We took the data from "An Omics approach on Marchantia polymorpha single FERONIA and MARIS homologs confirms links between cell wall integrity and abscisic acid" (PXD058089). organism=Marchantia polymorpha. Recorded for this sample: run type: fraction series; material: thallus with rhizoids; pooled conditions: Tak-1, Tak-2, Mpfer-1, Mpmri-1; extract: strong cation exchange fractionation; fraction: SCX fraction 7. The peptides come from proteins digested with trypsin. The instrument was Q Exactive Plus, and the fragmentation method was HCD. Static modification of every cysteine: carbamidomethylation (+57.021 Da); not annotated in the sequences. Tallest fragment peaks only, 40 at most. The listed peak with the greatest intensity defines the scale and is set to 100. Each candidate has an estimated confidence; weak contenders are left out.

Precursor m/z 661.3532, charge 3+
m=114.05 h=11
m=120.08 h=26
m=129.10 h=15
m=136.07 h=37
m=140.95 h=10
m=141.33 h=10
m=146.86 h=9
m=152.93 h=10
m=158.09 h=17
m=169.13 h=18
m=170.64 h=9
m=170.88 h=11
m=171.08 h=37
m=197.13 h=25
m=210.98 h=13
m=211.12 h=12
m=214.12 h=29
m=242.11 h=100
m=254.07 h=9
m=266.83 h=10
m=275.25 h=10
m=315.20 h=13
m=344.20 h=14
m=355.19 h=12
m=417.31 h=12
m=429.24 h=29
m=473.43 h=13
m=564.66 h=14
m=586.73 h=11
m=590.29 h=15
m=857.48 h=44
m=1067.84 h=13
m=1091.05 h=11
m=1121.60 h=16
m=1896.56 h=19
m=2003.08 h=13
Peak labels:
315.20 y3 +PAK
429.24 y4 +N
857.48 y8
1121.60 y10 +TY
114.05 b1 +[Acetyl]-A
171.08 b2 +G
242.11 b3 +A
355.19 b4 +L
129.10 y1-H2O
214.12 a3
169.13 internal PV-CO
197.13 internal PV
344.20 internal PVF
120.08 imm. F
136.07 imm. Y
Possible sequences: {"[Acetyl]-AGALPVFYTYPLAFNPAK": "fairly high, 90%"}
Modified residues: acetylation on the N-terminus; Elemental formula: C98H140N20O24; Precursor error: +1.4 ppm; Matched intensity: 63%; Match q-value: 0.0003; Order not fixed by the main ion series: P5-Y8, T9-Y10, P11-F14, P16-K18